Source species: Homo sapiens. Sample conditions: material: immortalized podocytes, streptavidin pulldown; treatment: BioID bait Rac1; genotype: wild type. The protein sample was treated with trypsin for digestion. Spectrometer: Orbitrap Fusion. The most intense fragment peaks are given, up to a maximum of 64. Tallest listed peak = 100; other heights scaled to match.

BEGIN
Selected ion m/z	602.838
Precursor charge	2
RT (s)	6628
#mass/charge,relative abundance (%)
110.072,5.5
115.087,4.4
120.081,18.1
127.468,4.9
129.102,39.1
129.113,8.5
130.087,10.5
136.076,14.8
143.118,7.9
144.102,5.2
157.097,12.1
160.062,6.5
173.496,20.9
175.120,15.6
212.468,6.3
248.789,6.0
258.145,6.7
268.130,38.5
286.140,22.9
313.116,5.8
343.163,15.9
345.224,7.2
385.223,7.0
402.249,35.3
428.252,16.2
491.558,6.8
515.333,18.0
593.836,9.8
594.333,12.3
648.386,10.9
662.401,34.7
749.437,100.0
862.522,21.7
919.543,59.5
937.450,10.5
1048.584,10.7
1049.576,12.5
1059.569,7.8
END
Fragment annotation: 120.081 Imm-F | 129.102 a1 | 129.113 Imm-R | 157.097 b1 | 175.120 y1 | 258.145 a2 | 268.130 b2-H2O | 286.140 b2 | 343.163 b3 | 345.224 y3 | 385.223 y4-NH3 | 402.249 y4 | 515.333 y5 | 593.836 precursor-H2O++ | 594.333 precursor-NH3++ | 662.401 y6 | 749.437 y7 | 862.522 y8 | 919.543 y9 | 1048.584 y10
Call: (fo)-KEGLSFLGGLR, fairly high
Intensity explained: 75% | Bonds covered: 9 of 10 | Observed mass: 1203.661 Da | Order taken from the database: G9-L10